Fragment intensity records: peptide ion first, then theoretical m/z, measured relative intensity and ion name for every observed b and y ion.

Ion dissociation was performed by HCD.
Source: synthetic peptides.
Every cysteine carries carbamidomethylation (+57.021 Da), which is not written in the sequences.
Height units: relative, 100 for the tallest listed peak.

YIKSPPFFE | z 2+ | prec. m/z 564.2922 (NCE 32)
{148.060, 72} = y1
{277.155, 12} = b2
{295.129, 98} = y2
{295.171, 10} = b5(2+)
{343.697, 17} = b6(2+)
{417.231, 4} = b7(2+)
{492.282, 22} = b4
{539.250, 12} = y4
{589.334, 16} = b5
{636.303, 100} = y5
{686.387, 5} = b6
{723.335, 15} = y6
{833.456, 70} = b7
{851.430, 74} = y7
{964.514, 11} = y8
{980.524, 11} = b8

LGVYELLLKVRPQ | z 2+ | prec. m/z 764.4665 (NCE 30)
{147.076, 21} = y1
{171.113, 8} = b2
{244.129, 32} = y2
{270.181, 31} = b3
{370.742, 2} = y6(2+)
{400.230, 43} = y3
{427.285, 3} = y7(2+)
{433.245, 7} = b4
{483.827, 15} = y8(2+)
{499.299, 59} = y4
{548.348, 12} = y9(2+)
{562.287, 29} = b5
{627.394, 84} = y5
{629.880, 52} = y10(2+)
{642.906, 18} = b11(2+)
{675.371, 33} = b6
{679.414, 19} = y11(2+)
{691.432, 1} = b12(2+)
{707.924, 22} = y12(2+)
{740.478, 100} = y6
{788.455, 20} = b7
{853.562, 82} = y7
{901.539, 8} = b8
{966.646, 50} = y8
{1029.634, 2} = b9
{1095.688, 35} = y9
{1128.703, 9} = b10
{1258.752, 23} = y10
{1284.804, 11} = b11
{1414.842, 1} = y12

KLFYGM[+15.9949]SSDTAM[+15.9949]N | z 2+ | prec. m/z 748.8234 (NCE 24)
{133.061, 19} = y1
{242.186, 6} = b2
{280.096, 100} = y2
{351.133, 22} = y3
{389.255, 18} = b3
{452.181, 8} = y4
{552.318, 16} = b4
{567.208, 4} = y5
{573.760, 18} = b10(2+)
{609.279, 27} = b11(2+)
{654.240, 4} = y6
{682.797, 44} = b12(2+)
{741.272, 8} = y7
{756.375, 12} = b6
{843.407, 7} = b7
{888.307, 1} = y8
{930.439, 7} = b8
{945.329, 9} = y9
{1045.466, 16} = b9
{1108.392, 10} = y10
{1146.514, 23} = b10
{1217.551, 61} = b11
{1255.461, 3} = y11
{1364.586, 8} = b12

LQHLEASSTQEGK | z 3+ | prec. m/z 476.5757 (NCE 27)
{147.113, 3} = y1
{204.134, 23} = y2
{231.121, 2} = y4(2+)
{242.150, 10} = b2
{246.650, 2} = b4(2+)
{281.645, 12} = y5(2+)
{311.171, 27} = b5(2+)
{325.161, 9} = y6(2+)
{333.177, 17} = y3
{346.690, 21} = b6(2+)
{368.677, 7} = y7(2+)
{379.209, 28} = b3
{390.206, 15} = b7(2+)
{404.196, 2} = y8(2+)
{433.722, 3} = b8(2+)
{461.235, 34} = y4
{492.293, 14} = b4
{562.283, 67} = y5
{593.789, 11} = y11(2+)
{621.336, 35} = b5
{649.315, 100} = y6
{657.818, 8} = y12(2+)
{692.373, 37} = b6
{736.347, 47} = y7
{779.405, 14} = b7
{807.384, 23} = y8
{866.437, 3} = b8
{936.427, 4} = y9
{1049.511, 2} = y10

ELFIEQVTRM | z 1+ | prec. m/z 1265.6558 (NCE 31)
{243.134, 22} = b2
{306.159, 11} = y2
{390.202, 56} = b3
{407.207, 20} = y3
{503.286, 18} = b4
{632.329, 29} = b5
{634.334, 100} = y5
{760.388, 29} = b6
{859.456, 23} = b7
{1116.605, 52} = b9
{1136.613, 52} = y9

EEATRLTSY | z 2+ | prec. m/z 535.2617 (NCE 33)
{182.081, 100} = y1
{259.092, 15} = b2
{269.113, 65} = y2
{370.161, 3} = y3
{587.278, 8} = b5
{639.346, 19} = y5
{700.362, 5} = b6
{740.394, 42} = y6
{801.410, 13} = b7
{811.431, 99} = y7
{888.442, 9} = b8
{940.473, 9} = y8

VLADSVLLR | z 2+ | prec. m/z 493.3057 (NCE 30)
{175.119, 3} = y1
{213.160, 28} = b2
{284.197, 3} = b3
{288.203, 2} = y2
{401.287, 5} = y3
{443.771, 2} = y8(2+)
{500.355, 3} = y4
{587.388, 17} = y5
{702.414, 22} = y6
{773.452, 100} = y7
{886.536, 14} = y8

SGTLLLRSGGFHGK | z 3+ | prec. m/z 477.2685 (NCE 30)
{145.061, 11} = b2
{147.113, 5} = y1
{204.134, 17} = y2
{246.108, 14} = b3
{341.193, 10} = y3
{359.193, 2} = b4
{479.764, 38} = y9(2+)
{536.307, 100} = y10(2+)
{545.283, 1} = y5
{592.849, 64} = y11(2+)
{602.305, 2} = y6
{642.346, 4} = b13(2+)
{643.372, 31} = y12(2+)
{671.883, 22} = y13(2+)
{689.337, 4} = y7
{958.522, 1} = y9
{1071.606, 2} = y10

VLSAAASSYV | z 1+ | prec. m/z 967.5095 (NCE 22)
{213.160, 3} = b2
{281.150, 4} = y2
{300.192, 3} = b3
{368.182, 3} = y3
{371.229, 7} = b4
{442.266, 48} = b5
{455.214, 8} = y4
{513.303, 100} = b6
{526.251, 23} = y5
{597.288, 27} = y6
{600.335, 55} = b7
{668.325, 16} = y7
{687.367, 55} = b8
{755.357, 21} = y8
{850.430, 71} = b9
{868.441, 3} = y9

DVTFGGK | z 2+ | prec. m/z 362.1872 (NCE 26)
{147.113, 8} = y1
{204.134, 11} = y2
{215.103, 17} = b2
{255.140, 2} = y5(2+)
{261.156, 49} = y3
{316.150, 4} = b3
{408.224, 35} = y4
{509.272, 100} = y5
{608.340, 1} = y6

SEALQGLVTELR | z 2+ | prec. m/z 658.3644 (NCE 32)
{175.119, 13} = y1
{217.082, 59} = b2
{288.119, 96} = b3
{288.203, 11} = y2
{401.203, 12} = b4
{417.246, 6} = y3
{514.809, 2} = y9(2+)
{518.293, 26} = y4
{529.262, 3} = b5
{586.283, 2} = b6
{617.362, 32} = y5
{730.446, 14} = y6
{787.467, 100} = y7
{915.526, 60} = y8
{1028.610, 15} = y9
{1099.647, 12} = y10